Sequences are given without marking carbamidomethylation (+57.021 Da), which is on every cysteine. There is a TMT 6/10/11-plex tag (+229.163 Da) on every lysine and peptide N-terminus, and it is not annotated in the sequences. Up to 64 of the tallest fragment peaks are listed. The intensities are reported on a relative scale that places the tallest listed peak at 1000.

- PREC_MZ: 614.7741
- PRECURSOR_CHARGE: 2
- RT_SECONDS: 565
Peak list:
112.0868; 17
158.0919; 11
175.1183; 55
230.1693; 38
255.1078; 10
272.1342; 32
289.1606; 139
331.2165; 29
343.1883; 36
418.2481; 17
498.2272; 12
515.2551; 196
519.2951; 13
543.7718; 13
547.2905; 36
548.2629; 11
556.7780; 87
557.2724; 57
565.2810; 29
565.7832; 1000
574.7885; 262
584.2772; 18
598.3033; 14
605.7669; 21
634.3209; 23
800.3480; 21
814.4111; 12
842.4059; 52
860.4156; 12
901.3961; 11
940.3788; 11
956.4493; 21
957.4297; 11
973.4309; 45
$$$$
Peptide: TSES(ph)PENR
Estimated confidence: very strong, 99%
Lower-ranked matches: none in contention
Modified residues: phosphorylation on S4
Backbone bonds with an ion: 6 of 7
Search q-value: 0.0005
From protein: BCL2-interacting protein 2 (bnip2, F1QHC0)
Position in protein: 33-40
Precursor neutral mass: 1227.534 Da
Order taken from the database: P5-E6
Assigned peaks: precursor-H3PO4²⁺ at 565.7832, y4 at 515.2551, y2 at 289.1606, y1 at 175.1183, b6-H3PO4 at 842.4059, tag ion at 230.1693, b3 at 547.2905, y2-NH3 at 272.1342, b1 at 331.2165, y7-H3PO4 at 800.3480, precursor-H2O²⁺ at 605.7669, b7-H3PO4 at 956.4493, y5-H3PO4 at 584.2772, Imm-R-NH3 at 112.0868, b2 at 418.2481, a3 at 519.2951, y4-NH3 at 498.2272, y1-NH3 at 158.0919, b6 at 940.3788

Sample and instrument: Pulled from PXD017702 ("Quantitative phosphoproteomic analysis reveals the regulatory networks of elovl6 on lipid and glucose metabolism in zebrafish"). The sample originates from Danio rerio. Sample details: material: liver; extract: IMAC phosphopeptide enrichment; tmt mix: wild type and elovl6 knockout livers. Proteins were subjected to digestion with trypsin. Instrument = Q Exactive Plus; fragmentation = HCD.